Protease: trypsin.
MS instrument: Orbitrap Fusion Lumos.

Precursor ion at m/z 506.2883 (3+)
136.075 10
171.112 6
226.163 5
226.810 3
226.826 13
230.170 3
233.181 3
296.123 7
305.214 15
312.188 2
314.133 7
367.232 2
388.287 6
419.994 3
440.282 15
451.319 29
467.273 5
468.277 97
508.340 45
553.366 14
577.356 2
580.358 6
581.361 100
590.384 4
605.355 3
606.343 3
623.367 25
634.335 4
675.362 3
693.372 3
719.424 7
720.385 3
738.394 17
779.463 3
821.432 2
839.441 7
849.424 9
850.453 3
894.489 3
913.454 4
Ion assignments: y1 +K(+304.21) at 451.319; y1^2 at 226.163; y2 +G at 508.340; y3 +N(+0.98) at 623.367; y3^2 at 312.188; y4 +D at 738.394; y5 +T at 839.441; b1 +(+304.21)-Y at 468.277; b2 +L at 581.361; b4 +PT at 779.463; b5 +D at 894.489; y3-18 at 605.355; y3-17 at 606.343; y4-18 at 720.385; y5-18 at 821.432; a1 at 440.282; a2 at 553.366; internal-PTD-18 at 296.123; internal-PTD at 314.133; immonium Y at 136.075; intact tag at 305.214
Suggested sequence: (+304.21)-YLPTDN(+0.98)GK(+304.21), 0.99
Mods: a TMTpro tag on the N-terminus, deamidation on N6 and a TMTpro tag on K8
Chemical formula: C56[13C]14H111N11[15N]4O21
Share of listed intensity explained: 82%
Bonds covered: 7 of 7
Observed mass: 1515.843 Da